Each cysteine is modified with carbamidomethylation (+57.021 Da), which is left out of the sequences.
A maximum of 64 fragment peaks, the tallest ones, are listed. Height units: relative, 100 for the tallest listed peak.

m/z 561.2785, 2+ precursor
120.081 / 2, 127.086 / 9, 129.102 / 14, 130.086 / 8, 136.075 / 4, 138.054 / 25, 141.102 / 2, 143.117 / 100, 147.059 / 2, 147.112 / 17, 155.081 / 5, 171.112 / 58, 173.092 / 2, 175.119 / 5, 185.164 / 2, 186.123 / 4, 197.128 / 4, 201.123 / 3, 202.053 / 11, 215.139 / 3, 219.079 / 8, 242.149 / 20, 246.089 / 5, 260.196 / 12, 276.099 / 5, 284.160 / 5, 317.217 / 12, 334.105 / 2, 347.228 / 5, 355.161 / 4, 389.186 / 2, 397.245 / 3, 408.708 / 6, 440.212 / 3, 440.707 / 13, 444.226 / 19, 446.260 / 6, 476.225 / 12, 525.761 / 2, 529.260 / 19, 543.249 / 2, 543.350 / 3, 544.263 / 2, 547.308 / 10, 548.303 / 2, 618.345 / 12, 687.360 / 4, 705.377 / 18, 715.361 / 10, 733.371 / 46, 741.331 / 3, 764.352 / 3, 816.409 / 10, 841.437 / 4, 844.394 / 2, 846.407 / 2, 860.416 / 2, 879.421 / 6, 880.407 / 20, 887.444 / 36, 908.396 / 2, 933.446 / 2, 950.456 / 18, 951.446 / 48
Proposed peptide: AVAM[+15.9949]S[+27.9949]ATEGLK
Confidence: strong
Alternative assignments: none
Mods: oxidation on M4 and formylation on S5; Elemental formula: C46H80N12O18S; Monoisotopic mass: 1120.5434 Da; Precursor mass error: -0.9 ppm; Explained intensity: 72%; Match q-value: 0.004; Organism: Arabidopsis thaliana; Observed mass: 1120.542 Da; Order not fixed by the main ion series: none
Ion assignments:
120.081 / 2 = ?, 127.086 / 9 = ?, 129.102 / 14 = y_1-H2O+, 130.086 / 8 = y_1-NH3+, 136.075 / 4 = ?, 138.054 / 25 = ?, 141.102 / 2 = ?, 143.117 / 100 = a_2+, 147.059 / 2 = ?, 147.112 / 17 = y_1+, 155.081 / 5 = internal-AT-H2O, 171.112 / 58 = b_2+, 173.092 / 2 = internal-AT, 175.119 / 5 = ?, 185.164 / 2 = ?, 186.123 / 4 = ?, 197.128 / 4 = ?, 201.123 / 3 = ?, 202.053 / 11 = ?, 215.139 / 3 = ?, 219.079 / 8 = internal-AM[+15.9949], 242.149 / 20 = b_3+, 246.089 / 5 = ?, 260.196 / 12 = y_2+, 276.099 / 5 = ?, 284.160 / 5 = ?, 317.217 / 12 = y_3+, 334.105 / 2 = internal-AM[+15.9949]S[+27.9949], 347.228 / 5 = ?, 355.161 / 4 = ?, 389.186 / 2 = b_4+, 397.245 / 3 = ?, 408.708 / 6 = y_8-CH4SO++, 440.212 / 3 = b_5-CH4SO+, 440.707 / 13 = y_8++, 444.226 / 19 = y_9-CH4SO++, 446.260 / 6 = y_4+, 476.225 / 12 = y_9++, 525.761 / 2 = y_10++, 529.260 / 19 = ?, 543.249 / 2 = ?, 543.350 / 3 = ?, 544.263 / 2 = ?, 547.308 / 10 = y_5+, 548.303 / 2 = ?, 618.345 / 12 = y_6+, 687.360 / 4 = ?, 705.377 / 18 = ?, 715.361 / 10 = y_7-H2O+, 733.371 / 46 = y_7+, 741.331 / 3 = ?, 764.352 / 3 = ?, 816.409 / 10 = y_8-CH4SO+, 841.437 / 4 = ?, 844.394 / 2 = ?, 846.407 / 2 = ?, 860.416 / 2 = ?, 879.421 / 6 = ?, 880.407 / 20 = y_8+, 887.444 / 36 = y_9-CH4SO+, 908.396 / 2 = ?, 933.446 / 2 = ?, 950.456 / 18 = ?, 951.446 / 48 = y_9+

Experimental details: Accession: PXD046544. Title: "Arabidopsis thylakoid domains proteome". Sample species: Arabidopsis thaliana. The sample: strain: Col-0; genotype: wild type; material: thylakoid stroma lamellae fraction. Protease used: trypsin. Note that the data were acquired on Q Exactive with HCD fragmentation.